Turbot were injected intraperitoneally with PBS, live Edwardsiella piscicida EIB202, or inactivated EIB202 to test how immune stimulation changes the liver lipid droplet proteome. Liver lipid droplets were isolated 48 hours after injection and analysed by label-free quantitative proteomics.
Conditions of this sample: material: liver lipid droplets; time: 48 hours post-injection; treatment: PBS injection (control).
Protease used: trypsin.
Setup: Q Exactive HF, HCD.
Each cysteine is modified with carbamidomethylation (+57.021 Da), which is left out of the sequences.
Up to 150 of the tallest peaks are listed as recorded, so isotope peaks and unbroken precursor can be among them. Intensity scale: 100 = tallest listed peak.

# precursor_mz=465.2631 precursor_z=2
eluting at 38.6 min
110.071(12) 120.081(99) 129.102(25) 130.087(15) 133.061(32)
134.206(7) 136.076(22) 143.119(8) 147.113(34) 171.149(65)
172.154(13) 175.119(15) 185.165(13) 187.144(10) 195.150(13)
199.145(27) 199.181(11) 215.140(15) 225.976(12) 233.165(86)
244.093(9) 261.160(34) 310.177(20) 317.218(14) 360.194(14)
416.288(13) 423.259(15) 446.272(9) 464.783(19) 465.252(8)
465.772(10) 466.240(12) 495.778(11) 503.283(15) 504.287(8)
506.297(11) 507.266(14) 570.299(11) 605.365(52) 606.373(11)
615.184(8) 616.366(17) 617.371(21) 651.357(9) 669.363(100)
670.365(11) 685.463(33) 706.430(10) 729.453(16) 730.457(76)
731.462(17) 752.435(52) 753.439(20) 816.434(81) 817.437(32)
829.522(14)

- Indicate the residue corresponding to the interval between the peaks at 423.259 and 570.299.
  Taking the difference yields 147.040, in agreement with methionine (M) with oxidation, residue mass 147.035.

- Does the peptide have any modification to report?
  Yes. The peptide carries the following: oxidation on M4.

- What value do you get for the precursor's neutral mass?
  The expression (m/z − 1.00728) × 2 evaluates to 928.512 Da.

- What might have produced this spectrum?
  1. IFVM(ox)LYK | 99%

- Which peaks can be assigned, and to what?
  147.11 (y1), 310.18 (y2), 423.26 (y3), 570.30 (y4), 669.36 (y5), 816.43 (y6), 261.16 (b2), 507.27 (b4), 129.10 (y1-H2O), 130.09 (y1-NH3), 506.30 (y4-CH4SO), 605.37 (y5-CH4SO), 752.44 (y6-CH4SO), 233.17 (a2), 360.19 (int VM(ox)L), 120.08 (imm. F), 136.08 (imm. Y), 606.37 (y5-CH4SO iso1), 670.37 (y5 iso1), 753.44 (y6-CH4SO iso1), 817.44 (y6 iso1)